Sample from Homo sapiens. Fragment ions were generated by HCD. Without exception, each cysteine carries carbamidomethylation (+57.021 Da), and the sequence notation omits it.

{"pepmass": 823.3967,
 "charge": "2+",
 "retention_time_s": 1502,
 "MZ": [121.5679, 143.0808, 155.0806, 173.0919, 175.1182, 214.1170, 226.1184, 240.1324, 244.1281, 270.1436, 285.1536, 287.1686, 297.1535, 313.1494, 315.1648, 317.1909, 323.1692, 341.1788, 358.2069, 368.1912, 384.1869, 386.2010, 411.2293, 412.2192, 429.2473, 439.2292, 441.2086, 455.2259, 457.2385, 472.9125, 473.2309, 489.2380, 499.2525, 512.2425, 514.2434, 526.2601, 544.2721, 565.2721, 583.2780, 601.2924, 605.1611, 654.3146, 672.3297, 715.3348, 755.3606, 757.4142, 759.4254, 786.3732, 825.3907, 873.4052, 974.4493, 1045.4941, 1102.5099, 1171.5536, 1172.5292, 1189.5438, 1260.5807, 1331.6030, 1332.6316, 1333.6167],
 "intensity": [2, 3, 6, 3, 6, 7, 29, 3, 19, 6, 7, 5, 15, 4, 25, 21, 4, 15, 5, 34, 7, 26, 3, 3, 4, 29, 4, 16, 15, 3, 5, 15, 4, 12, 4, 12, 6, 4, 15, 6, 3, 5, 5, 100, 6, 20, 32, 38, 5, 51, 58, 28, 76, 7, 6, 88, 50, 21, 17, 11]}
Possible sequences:
  ATAAAASGATSAPEGDAAR (prob. 90%)
Mods: none
Molecular formula: C65H108N22O28
Bonds covered: 14 of 18
Ion assignments:
143.08 → int(AA)
155.08 → b2-18
173.09 → b2
175.12 → y1
214.12 → int(AAA)
226.12 → b3-18
244.13 → b3
285.15 → int(AAAA)
287.17 → a4
297.15 → b4-18
315.16 → b4
317.19 → y3
358.21 → a5
368.19 → b5-18
386.20 → b5
429.25 → a6
439.23 → b6-18
457.24 → b6
489.24 → y5
514.24 → y11-18(2+)
526.26 → b7-18
544.27 → b7
583.28 → b8-18
601.29 → b8
654.31 → b9-18
672.33 → b9
715.33 → y7
755.36 → b10-18
786.37 → y8
873.41 → y9
974.45 → y10
1045.49 → y11
1102.51 → y12
1172.53 → y13-17
1189.54 → y13
1260.58 → y14
1331.60 → y15